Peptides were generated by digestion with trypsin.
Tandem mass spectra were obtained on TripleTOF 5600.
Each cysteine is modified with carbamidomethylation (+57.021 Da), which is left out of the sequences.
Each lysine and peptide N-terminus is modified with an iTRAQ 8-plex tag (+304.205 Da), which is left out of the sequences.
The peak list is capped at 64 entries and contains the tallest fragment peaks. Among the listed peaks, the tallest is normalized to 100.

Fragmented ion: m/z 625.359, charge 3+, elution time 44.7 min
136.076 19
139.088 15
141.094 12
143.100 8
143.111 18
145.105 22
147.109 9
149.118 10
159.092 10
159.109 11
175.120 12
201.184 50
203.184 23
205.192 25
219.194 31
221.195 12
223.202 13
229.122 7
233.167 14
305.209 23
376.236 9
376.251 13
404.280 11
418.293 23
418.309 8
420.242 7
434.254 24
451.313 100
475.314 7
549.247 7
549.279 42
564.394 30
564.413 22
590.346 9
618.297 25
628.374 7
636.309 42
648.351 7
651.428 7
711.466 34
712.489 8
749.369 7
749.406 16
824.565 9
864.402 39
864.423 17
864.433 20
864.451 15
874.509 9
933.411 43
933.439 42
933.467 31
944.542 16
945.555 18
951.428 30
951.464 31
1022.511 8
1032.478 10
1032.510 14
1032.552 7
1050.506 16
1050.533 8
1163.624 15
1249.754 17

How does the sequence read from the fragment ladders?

Precursor record: m/z 625.359 | charge 3+ | neutral mass 1873.055 Da.

The y-ion series, read from the C-terminus, with a start of 19.018 (water plus a proton):
y1 451.313: +432.295 = K(+304.21)
y2 564.394: +113.081 = L/I
y3 711.466: +147.072 = F
y4 824.565: +113.099 = L/I
Mass difference, last y ion to MH+: 1049.50 = residues not identified by this step

b ladder as read from the N-terminus, with a proton (1.007) as the base:
b1 434.254: +433.247 = E with the terminal +304.21
b2 549.279: +115.025 = D
b3 636.309: +87.030 = S
b4 749.406: +113.097 = L/I
b5 864.423: +115.017 = D
b6 951.464: +87.041 = S
b7 1050.533: +99.069 = V
b8 1163.624: +113.091 = L/I
Going from the last b ion to the whole peptide (MH+ minus water): 692.43 = residues not identified by this step

The assignment is EDSLDSVLFLK, and calculation gives its mass as 1873.066 Da. Telling L from I takes more than these masses.

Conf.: almost certain
Explained peaks:
- intact tag, 305.209
- b1, 434.254
- y1, 451.313
- b2, 549.279
- y2, 564.394
- b3-18, 618.297
- b3, 636.309
- y3, 711.466
- b4, 749.406
- y4, 824.565
- b5, 864.423
- b6-18, 933.439
- b6, 951.464
- b7-18, 1032.510
- b7, 1050.533
- b8, 1163.624